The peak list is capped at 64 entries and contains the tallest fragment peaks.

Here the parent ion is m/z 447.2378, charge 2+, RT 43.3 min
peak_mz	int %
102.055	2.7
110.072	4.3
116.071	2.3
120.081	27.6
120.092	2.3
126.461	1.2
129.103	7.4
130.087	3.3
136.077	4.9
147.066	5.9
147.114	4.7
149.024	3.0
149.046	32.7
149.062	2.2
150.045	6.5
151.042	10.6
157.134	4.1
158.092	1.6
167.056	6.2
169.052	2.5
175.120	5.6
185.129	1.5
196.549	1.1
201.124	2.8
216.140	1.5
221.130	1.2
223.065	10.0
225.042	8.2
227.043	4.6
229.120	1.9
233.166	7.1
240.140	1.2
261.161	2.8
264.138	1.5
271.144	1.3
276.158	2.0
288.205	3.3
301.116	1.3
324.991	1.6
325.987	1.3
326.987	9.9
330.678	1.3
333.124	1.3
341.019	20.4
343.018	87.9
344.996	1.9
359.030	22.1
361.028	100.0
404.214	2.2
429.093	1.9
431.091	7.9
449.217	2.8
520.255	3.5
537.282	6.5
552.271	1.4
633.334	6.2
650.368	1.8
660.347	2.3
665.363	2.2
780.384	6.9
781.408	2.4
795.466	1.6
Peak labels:
| m/z | ion |
|---|---|
| 147.114 | y(1) +K |
| 276.158 | y(2) +E |
| 552.271 | y(4) +FE |
| 780.384 | y(6) +DL |
| 229.120 | b(2) +ID |
| 129.103 | y(1)-H2O |
| 130.087 | y(1)-NH3 |
| 201.124 | a(2) |
| 102.055 | imm. E |
| 120.081 | imm. F |
Matches:
- IDLFEEK, 0.90
Explained intensity: 12% | Backbone bonds with an ion: 5 of 6 | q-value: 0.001 | Protein match: Guanine nucleotide-binding protein alpha-1 subunit (GPA1, P08539) | Taxon: Saccharomyces cerevisiae | Measured neutral mass: 892.461 Da | Order not shown by the fragments: F4-E5

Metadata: In terms of species, the sample is from Saccharomyces cerevisiae. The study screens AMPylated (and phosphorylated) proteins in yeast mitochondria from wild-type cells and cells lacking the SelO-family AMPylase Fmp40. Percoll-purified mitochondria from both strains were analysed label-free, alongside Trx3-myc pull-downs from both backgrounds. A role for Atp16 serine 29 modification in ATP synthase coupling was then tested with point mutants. Sample details: material: mitochondria; genotype: fmp40 deletion; method: Orbitrap Exploris 480, DDA positive mode. Proteins were subjected to digestion with trypsin. MS/MS fragmentation: HCD.